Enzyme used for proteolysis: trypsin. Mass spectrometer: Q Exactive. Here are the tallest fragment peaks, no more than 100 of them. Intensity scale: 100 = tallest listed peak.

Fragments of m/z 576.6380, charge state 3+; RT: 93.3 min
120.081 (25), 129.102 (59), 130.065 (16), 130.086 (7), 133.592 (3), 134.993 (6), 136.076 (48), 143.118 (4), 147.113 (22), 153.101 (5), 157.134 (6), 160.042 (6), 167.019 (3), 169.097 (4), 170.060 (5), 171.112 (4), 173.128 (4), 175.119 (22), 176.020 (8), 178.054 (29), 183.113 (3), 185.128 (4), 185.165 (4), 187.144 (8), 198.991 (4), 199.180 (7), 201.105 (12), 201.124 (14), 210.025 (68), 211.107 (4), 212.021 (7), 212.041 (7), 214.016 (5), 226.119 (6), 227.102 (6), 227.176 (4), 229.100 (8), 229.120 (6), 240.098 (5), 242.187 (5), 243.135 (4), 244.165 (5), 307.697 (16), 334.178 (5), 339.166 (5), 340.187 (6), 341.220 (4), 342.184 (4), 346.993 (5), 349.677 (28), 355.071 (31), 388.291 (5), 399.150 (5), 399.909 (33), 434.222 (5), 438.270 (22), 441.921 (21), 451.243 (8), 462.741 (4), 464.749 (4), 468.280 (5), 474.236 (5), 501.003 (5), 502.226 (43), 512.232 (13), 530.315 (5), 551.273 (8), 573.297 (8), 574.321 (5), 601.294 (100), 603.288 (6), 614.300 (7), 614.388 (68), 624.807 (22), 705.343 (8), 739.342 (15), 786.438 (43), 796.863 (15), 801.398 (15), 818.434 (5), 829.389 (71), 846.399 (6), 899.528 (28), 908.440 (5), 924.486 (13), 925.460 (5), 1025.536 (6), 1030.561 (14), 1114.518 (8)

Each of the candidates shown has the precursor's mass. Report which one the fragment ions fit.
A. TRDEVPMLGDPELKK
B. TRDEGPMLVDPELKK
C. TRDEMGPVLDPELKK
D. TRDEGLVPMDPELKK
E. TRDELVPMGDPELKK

TRDEVPMLGDPELKK (A).

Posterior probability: 99%
Peak annotations:
m/z 147.113: y1
m/z 388.291: y3
m/z 614.388: y5
m/z 307.697: y5++
m/z 786.438: y7
m/z 899.528: y8
m/z 1030.561: y9
m/z 502.226: b4
m/z 601.294: b5
m/z 349.677: b6++
m/z 829.389: b7
m/z 1114.518: b10
m/z 129.102: y1-H2O
m/z 130.086: y1-NH3
m/z 573.297: a5
m/z 801.398: a7
m/z 340.187: internal-PEL
m/z 342.184: internal-PML
m/z 399.150: internal-GDPE
m/z 468.280: internal-PELK